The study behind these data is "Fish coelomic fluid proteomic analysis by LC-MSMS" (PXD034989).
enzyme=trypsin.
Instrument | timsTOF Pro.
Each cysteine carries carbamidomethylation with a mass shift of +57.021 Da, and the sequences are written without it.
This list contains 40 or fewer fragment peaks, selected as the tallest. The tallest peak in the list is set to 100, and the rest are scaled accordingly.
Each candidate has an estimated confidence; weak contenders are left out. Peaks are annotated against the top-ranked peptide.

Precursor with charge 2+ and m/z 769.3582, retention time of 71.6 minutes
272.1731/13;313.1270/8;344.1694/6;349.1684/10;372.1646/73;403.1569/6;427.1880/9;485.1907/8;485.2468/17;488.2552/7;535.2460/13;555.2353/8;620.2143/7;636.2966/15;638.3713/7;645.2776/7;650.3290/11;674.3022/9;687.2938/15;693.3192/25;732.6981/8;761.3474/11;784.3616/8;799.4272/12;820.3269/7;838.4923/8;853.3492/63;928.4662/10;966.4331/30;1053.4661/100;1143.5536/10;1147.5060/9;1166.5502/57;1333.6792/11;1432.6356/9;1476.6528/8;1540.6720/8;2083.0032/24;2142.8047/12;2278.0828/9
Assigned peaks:
344.1694,a3
349.1684,y3
372.1646,b3
403.1569,TWD internal
485.2468,b4
535.2460,y4
636.2966,y5
693.3192,y6
853.3492,y7
966.4331,y8
1053.4661,y9
1166.5502,y10
Candidates, best first:
1. NAWISLCGTWDSK	99%
Elemental formula: C68H100N18O21S
Calculated mass: 1536.7031 Da
Mass error: -0.8 ppm
Matched intensity: 60%
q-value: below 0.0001
Precursor neutral mass: 1536.702 Da